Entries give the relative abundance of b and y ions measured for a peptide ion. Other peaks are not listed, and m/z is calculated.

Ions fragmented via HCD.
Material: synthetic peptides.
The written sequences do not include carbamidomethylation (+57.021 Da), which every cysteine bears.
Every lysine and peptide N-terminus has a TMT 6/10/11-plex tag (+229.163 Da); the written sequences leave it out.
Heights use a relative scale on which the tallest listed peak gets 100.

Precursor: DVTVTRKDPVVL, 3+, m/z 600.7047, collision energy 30
231.170 : 50% [y2]; 345.197 : 50% [b1]; 427.292 : 75% [y4]; 444.266 : 25% [b2]
687.411 : 100% [b8++]

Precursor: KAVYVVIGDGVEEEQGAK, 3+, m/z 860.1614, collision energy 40
294.218 : 3% [b1++]; 329.736 : 14% [b2++]; 376.276 : 30% [y1]; 379.270 : 50% [b3++]
447.313 : 21% [y2]; 460.802 : 100% [b4++]; 504.334 : 37% [y3]; 510.336 : 91% [b5++]
559.871 : 56% [b6++]; 587.428 : 12% [b1]; 616.413 : 10% [b7++]; 632.393 : 17% [y4]
644.923 : 4% [b8++]; 658.465 : 12% [b2]; 702.437 : 11% [b9++]; 730.948 : 7% [b10++]
757.534 : 19% [b3]; 761.435 : 12% [y5]; 890.478 : 10% [y6]; 920.597 : 31% [b4]
1118.734 : 15% [b6]; 1175.611 : 6% [y9]; 1231.818 : 3% [b7]; 1288.839 : 1% [b8]
1290.637 : 2% [y10]; 1347.659 : 5% [y11]; 1403.866 : 2% [b9]

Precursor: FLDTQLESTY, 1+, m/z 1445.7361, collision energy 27
377.239 : 9% [b1]; 490.323 : 14% [b2]; 605.350 : 55% [b3]; 706.397 : 19% [b4]
834.456 : 51% [b5]; 947.540 : 61% [b6]; 1069.505 : 2% [y9]; 1076.583 : 100% [b7]
1163.615 : 47% [b8]; 1264.662 : 36% [b9]

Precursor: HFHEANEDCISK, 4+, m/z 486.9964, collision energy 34
232.158 : 3% [y2++]; 326.182 : 6% [b3++]; 367.229 : 4% [b1]; 376.276 : 20% [y1]
390.703 : 14% [b4++]; 403.854 : 2% [b8+++]; 426.228 : 12% [y5++]; 463.308 : 100% [y2]
483.243 : 23% [b6++]; 514.298 : 6% [b2]; 547.771 : 21% [y7++]; 576.392 : 11% [y3]
605.278 : 47% [b8++]; 651.356 : 7% [b3]; 685.293 : 9% [b9++]; 736.422 : 1% [y4]
780.399 : 5% [b4]; 851.449 : 3% [y5]; 1209.549 : 1% [b8]

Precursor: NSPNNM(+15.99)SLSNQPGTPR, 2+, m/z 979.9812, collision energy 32
175.119 : 6% [y1]; 272.172 : 38% [y2]; 344.213 : 62% [b1]; 430.241 : 12% [y4]
431.245 : 100% [b2]; 527.294 : 69% [y5]; 528.298 : 12% [b3]; 642.341 : 12% [b4]
655.352 : 12% [y6]; 756.384 : 19% [b5]; 764.862 : 6% [y14++]; 769.395 : 12% [y7]
856.427 : 31% [y8]; 903.419 : 12% [b6]; 969.511 : 19% [y9]; 1056.543 : 25% [y10]
1103.535 : 6% [b8]; 1304.610 : 6% [b10]; 1432.669 : 19% [b11]; 1528.717 : 25% [y14]
1529.722 : 12% [b12]; 1615.749 : 6% [y15]

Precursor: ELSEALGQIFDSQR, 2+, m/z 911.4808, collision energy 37
175.119 : 32% [y1]; 303.178 : 4% [y2]; 359.213 : 55% [b1]; 390.210 : 100% [y3]
472.297 : 24% [b2]; 505.237 : 8% [y4]; 559.329 : 17% [b3]; 652.305 : 9% [y5]
688.371 : 40% [b4]; 759.409 : 49% [b5]; 765.389 : 7% [y6]; 872.493 : 26% [b6]
893.448 : 5% [y7]; 929.514 : 16% [b7]; 950.469 : 22% [y8]; 1057.573 : 28% [b8]
1063.553 : 11% [y9]; 1134.590 : 18% [y10]; 1170.657 : 9% [b9]; 1263.633 : 8% [y11]
1317.725 : 3% [b10]; 1350.665 : 18% [y12]; 1432.752 : 12% [b11]; 1463.749 : 15% [y13]
1519.784 : 1% [b12]; 1647.843 : 4% [b13]

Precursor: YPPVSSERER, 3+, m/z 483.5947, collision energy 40
175.119 : 39% [y1]; 230.635 : 5% [y3++]; 304.162 : 5% [y2]; 338.672 : 2% [y5++]
382.188 : 1% [y6++]; 393.234 : 100% [b1]; 460.263 : 2% [y3]; 480.249 : 22% [y8++]
490.286 : 6% [b2]; 528.775 : 34% [y9++]; 573.311 : 2% [b8++]; 637.833 : 2% [b9++]
676.337 : 2% [y5]; 686.407 : 3% [b4]; 763.369 : 7% [y6]; 862.438 : 3% [y7]
959.490 : 8% [y8]; 1056.543 : 2% [y9]

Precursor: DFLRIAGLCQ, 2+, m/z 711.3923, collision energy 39
147.076 : 45% [y1]; 307.107 : 100% [y2]; 345.197 : 88% [b1]; 420.191 : 5% [y3]
437.771 : 10% [b5++]; 473.290 : 14% [b6++]; 477.213 : 3% [y4]; 492.266 : 46% [b2]
501.800 : 32% [b7++]; 548.250 : 6% [y5]; 558.342 : 27% [b8++]; 605.350 : 35% [b3]
638.358 : 40% [b9++]; 661.334 : 5% [y6]; 761.451 : 10% [b4]; 817.435 : 9% [y7]
930.519 : 10% [y8]; 945.572 : 7% [b6]; 1002.593 : 16% [b7]; 1077.587 : 65% [y9]
1115.677 : 12% [b8]